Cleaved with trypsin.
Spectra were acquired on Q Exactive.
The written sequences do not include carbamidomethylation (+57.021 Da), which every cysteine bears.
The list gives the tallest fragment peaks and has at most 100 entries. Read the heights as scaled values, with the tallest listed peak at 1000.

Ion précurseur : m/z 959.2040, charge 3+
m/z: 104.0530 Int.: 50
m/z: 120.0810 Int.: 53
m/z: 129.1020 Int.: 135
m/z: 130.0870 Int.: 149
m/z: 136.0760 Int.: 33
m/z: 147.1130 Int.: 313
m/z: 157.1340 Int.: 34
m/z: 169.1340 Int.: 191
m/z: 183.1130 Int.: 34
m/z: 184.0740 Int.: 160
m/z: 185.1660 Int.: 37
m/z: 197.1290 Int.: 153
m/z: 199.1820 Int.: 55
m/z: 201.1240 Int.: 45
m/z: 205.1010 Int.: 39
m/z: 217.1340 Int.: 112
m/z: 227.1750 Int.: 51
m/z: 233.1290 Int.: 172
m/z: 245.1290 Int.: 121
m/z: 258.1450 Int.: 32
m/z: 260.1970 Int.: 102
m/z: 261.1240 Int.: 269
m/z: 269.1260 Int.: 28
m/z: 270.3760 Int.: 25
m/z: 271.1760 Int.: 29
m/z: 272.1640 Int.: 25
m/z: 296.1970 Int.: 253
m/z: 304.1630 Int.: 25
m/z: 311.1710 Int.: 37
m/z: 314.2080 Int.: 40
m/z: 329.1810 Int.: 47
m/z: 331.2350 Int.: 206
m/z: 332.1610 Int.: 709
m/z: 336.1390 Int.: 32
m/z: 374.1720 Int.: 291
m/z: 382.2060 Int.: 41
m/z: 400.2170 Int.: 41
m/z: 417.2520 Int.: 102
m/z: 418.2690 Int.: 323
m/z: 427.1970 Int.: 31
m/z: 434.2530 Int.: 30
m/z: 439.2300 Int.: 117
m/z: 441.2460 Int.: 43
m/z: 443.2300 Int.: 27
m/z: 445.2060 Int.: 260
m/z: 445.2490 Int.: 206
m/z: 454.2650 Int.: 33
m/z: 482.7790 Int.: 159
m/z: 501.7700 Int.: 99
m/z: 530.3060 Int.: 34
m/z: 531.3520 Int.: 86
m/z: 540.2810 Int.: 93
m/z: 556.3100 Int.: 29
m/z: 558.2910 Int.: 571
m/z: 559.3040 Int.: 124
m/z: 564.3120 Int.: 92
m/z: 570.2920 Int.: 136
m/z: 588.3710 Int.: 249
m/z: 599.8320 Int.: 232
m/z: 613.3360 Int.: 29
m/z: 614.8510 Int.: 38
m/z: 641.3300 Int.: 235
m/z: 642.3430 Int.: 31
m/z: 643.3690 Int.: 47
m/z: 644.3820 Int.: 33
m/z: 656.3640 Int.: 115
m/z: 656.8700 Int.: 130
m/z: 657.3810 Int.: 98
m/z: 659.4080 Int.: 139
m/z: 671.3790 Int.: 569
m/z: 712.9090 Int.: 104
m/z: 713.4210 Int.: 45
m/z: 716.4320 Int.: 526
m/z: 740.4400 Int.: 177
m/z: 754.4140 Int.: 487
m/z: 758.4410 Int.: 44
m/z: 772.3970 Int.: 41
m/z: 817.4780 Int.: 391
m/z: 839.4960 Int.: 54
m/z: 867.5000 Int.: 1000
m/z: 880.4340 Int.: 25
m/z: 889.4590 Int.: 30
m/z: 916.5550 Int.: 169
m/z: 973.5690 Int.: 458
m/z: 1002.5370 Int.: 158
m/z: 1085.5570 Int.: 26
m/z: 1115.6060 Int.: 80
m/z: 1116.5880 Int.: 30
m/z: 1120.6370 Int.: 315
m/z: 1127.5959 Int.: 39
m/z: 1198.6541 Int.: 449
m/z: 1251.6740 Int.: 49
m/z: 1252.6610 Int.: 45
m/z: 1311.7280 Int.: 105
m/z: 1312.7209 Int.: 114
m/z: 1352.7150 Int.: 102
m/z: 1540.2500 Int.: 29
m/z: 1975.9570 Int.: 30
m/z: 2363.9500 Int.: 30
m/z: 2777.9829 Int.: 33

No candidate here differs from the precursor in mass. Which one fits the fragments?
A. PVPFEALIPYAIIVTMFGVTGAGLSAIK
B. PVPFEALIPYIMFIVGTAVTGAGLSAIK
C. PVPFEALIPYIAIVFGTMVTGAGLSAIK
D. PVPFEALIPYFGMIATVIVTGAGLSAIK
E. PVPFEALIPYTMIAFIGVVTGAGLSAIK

Candidate A, PVPFEALIPYAIIVTMFGVTGAGLSAIK.

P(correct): 99%
Peak identities:
104.0530	immonium M
120.0810	immonium F
129.1020	y1-H2O+
130.0870	y1-NH3+
136.0760	immonium Y
147.1130	y1+
169.1340	a2+
197.1290	b2+
199.1820	internal LI-CO
201.1240	y4-NH3++
217.1340	internal PF-CO
227.1750	internal LI
233.1290	internal PY-CO
245.1290	internal PF
258.1450	internal GVT
260.1970	y2+
261.1240	internal PY
314.2080	y3-NH3+
329.1810	internal VTGA
331.2350	y3+
332.1610	internal PYA
336.1390	internal MFG
374.1720	internal PFE
418.2690	y4+
441.2460	b4+
445.2060	internal PFEA
445.2490	internal IVTM
531.3520	y5+
558.2910	internal PFEAL
570.2920	b5+
588.3710	y6+
613.3360	a6+
641.3300	b6+
659.4080	y7+
671.3790	internal PFEALI
716.4320	y8+
754.4140	b7+
817.4780	y9+
867.5000	b8+
916.5550	y10+
973.5690	y11+
1120.6370	y12+
1198.6541	b11+
1251.6740	y13+
1311.7280	b12+
1312.7209	b12+ isotope
1352.7150	y14+